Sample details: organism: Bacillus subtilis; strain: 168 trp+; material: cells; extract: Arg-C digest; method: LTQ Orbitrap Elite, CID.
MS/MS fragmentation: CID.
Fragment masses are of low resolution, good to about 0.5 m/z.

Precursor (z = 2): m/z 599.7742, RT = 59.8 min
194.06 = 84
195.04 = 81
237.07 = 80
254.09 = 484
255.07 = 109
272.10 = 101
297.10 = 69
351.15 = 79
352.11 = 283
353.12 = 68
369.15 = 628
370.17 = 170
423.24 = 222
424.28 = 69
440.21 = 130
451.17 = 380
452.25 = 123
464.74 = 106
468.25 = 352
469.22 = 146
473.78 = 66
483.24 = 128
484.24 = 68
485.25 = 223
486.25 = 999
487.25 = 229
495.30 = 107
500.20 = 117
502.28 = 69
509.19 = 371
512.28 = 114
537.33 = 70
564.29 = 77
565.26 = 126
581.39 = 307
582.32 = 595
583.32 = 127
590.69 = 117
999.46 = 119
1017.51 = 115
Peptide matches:
1. ELRGVEM(ox)DAY (less likely)
Precursor neutral mass: 1197.534 Da
Marked peaks: 473.78: b8++, 1017.51: b9, 509.19: b9++, 351.15: y3-NH3, 537.33: b5-H2O, 999.46: b9-H2O, 590.69: precursor-H2O++